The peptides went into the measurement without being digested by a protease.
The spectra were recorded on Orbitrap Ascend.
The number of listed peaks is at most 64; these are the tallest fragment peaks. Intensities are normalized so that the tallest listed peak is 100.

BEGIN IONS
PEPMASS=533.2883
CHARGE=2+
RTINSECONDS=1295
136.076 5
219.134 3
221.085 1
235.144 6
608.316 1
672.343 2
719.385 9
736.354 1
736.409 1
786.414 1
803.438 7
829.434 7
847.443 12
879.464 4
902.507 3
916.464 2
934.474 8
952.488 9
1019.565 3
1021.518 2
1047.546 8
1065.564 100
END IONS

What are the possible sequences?
YVDRGKQSL
Assignment confidence: 0.99
Other candidates: n/a

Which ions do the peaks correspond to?
1065.564 -> p; 847.443 -> b(7); 719.385 -> b(6); 934.474 -> b(8); 803.438 -> y(7); 829.434 -> b(7)-H2O; 235.144 -> a(2); 136.076 -> Y immonium; 902.507 -> y(8); 219.134 -> y(2); 916.464 -> b(8)-H2O; 786.414 -> y(7)-NH3

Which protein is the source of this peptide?
Serine/threonine-protein phosphatase PP1-alpha catalytic subunit (PPP1CA, P62136), residues 93 to 101; it is shared, with other genes numbering 2.

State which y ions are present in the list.
y2, y7 and y8.

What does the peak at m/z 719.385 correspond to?
The peak at m/z 719.385 is assigned to b(6), which represents the first 6 residues (YVDRGK), charge 1+.